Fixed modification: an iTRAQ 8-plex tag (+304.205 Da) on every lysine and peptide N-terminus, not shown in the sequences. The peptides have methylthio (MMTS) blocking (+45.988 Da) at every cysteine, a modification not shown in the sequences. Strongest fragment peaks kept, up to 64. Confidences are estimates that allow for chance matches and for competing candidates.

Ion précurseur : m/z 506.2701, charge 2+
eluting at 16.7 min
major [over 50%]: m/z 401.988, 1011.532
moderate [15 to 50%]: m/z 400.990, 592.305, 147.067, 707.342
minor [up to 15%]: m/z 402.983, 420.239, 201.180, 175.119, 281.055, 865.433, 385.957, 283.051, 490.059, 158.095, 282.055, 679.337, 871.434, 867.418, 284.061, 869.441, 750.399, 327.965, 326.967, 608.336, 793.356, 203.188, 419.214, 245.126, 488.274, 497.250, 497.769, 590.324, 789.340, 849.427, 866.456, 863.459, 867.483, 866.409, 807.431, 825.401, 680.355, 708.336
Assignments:
mz,ion
158.10,y1-NH3
175.12,y1
245.13,y2-NH3
420.24,b1
497.77,p-NH3++
592.31,y6
750.40,b5
1011.53,p
Peptide: DSTAASR (90%)
Modified residues: only the fixed ones | Precursor mass error: -4.2 ppm | Share of listed intensity explained: 33% | Measured neutral mass: 1010.526 Da

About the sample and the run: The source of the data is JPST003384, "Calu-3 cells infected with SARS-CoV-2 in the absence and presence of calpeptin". Source species: Homo sapiens. Recorded for this sample: strain: Calu-3; material: cells. Protease: trypsin. The instrument in this experiment was TripleTOF 5600.